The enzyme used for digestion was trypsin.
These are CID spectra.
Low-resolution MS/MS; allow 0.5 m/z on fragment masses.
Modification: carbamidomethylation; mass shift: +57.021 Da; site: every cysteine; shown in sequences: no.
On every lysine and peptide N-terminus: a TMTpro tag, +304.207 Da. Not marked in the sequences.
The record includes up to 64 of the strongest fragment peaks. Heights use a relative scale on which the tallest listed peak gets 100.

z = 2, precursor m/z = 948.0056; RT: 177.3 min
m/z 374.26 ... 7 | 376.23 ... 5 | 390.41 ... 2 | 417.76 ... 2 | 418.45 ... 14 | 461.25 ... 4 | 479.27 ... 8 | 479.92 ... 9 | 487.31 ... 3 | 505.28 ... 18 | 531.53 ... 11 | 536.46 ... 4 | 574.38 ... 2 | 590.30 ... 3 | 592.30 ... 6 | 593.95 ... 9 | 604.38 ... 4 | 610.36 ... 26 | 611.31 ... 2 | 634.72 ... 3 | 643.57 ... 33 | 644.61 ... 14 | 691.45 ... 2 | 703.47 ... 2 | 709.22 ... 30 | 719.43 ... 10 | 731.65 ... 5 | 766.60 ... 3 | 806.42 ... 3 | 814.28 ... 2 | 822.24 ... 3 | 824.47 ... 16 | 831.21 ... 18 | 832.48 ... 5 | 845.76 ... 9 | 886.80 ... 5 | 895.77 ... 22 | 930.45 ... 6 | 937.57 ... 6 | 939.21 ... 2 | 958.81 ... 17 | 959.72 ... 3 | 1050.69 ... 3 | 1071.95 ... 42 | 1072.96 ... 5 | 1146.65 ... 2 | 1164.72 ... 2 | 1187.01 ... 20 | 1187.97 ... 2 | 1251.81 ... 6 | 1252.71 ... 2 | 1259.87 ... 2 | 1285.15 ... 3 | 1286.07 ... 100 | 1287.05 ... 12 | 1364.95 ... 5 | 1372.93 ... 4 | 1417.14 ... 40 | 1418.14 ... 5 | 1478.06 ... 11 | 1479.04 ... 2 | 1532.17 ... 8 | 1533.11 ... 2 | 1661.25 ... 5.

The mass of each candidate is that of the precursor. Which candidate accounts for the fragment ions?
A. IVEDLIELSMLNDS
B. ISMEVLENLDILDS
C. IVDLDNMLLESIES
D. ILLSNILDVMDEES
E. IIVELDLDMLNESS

Option D, ILLSNILDVMDEES. b and y ions matched to peaks: 2 for A, 4 for B, 3 for C, 22 for D and 4 for E.

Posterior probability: 0.99
Peak labels:
* 1286.07 = b9
* 1071.95 = b7
* 1417.14 = b10
* 709.22 = y6
* 610.36 = y5
* 1187.01 = b8
* 958.81 = b6
* 824.47 = y7
* 418.45 = b1
* 1287.05 = b9 13C
* 1478.06 = y13
* 531.53 = b2
* 845.76 = b5
* 1532.17 = b11
* 479.27 = y4
* 592.30 = y5-H2O
* 1251.81 = y11
* 937.57 = y8
* 1418.14 = b10 13C
* 731.65 = b4
* 1364.95 = y12
* 1661.25 = b12
* 1072.96 = b7 13C
* 461.25 = y4-H2O
* 806.42 = y7-H2O
* 1050.69 = y9
* 959.72 = b6 13C
* 939.21 = precursor-H2O++
* 1479.04 = y13 13C
* 1164.72 = y10
* 1146.65 = y10-H2O
* 1187.97 = b8 13C
* 691.45 = y6-H2O
* 390.41 = a1
* 611.31 = y5 13C
* 1533.11 = b11 13C
* 1252.71 = y11 13C